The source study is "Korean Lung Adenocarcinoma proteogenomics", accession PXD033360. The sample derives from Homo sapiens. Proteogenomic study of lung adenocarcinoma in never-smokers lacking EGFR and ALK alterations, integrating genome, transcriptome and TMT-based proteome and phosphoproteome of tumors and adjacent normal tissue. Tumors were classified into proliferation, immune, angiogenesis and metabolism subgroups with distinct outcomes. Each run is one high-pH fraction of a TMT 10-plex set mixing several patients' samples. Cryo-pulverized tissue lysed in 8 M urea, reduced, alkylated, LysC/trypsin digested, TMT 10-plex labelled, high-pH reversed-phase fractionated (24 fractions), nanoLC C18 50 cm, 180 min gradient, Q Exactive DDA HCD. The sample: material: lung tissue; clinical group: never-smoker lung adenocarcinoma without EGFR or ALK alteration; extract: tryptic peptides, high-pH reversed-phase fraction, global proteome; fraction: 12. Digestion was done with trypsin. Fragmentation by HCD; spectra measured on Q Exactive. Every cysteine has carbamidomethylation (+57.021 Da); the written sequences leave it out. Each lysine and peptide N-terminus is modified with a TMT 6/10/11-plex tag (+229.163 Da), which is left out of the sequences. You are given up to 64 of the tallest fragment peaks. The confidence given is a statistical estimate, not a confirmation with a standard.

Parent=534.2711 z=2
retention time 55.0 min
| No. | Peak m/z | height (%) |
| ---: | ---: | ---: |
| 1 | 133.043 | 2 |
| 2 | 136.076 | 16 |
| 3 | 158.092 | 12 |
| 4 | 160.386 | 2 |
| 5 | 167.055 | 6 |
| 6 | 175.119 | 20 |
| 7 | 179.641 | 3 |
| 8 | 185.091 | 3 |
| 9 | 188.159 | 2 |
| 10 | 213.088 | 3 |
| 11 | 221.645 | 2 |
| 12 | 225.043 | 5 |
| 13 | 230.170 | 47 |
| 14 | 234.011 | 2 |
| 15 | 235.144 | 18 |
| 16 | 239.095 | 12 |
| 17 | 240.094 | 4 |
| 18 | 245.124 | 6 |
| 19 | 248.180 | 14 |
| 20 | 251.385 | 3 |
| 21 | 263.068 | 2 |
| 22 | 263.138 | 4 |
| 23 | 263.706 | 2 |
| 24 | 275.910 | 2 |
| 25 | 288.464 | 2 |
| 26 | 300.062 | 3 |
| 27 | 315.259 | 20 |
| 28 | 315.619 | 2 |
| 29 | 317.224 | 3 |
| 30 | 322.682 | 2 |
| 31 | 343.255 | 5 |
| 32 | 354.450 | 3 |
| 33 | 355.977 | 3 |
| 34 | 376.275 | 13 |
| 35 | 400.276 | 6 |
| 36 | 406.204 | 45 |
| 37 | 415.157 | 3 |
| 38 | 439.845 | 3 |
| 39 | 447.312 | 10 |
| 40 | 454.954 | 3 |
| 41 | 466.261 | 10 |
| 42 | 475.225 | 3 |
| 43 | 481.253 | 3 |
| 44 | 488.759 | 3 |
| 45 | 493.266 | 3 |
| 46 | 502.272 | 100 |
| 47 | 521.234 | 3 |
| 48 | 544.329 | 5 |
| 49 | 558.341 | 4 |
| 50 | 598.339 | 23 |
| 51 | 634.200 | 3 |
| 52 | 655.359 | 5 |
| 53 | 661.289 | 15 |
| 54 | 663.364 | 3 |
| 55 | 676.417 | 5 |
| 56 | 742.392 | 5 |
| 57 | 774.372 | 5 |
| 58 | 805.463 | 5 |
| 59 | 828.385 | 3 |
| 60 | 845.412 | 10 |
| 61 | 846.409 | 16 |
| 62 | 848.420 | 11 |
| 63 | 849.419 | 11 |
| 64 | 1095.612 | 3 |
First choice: IGM[Oxidation]DGSSR
How sure: 98%
Modifications: oxidation on M3
Explained intensity: 54%
Bonds covered: 5 of 7
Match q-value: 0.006
Protein: Prolow-density lipoprotein receptor-related protein 1 (LRP1, Q07954)
Position in protein: 3173-3180
What each peak is:
158.092  y1-NH3+
175.119  y1+
230.170  tag ion
245.124  y2-NH3+
315.259  a1+
343.255  b1+
400.276  b2+
406.204  y4+
502.272  precursor-CH4SO++
521.234  y5+
598.339  b4-CH4SO+
655.359  b5-CH4SO+
661.289  y7-CH4SO+
742.392  b6-CH4SO+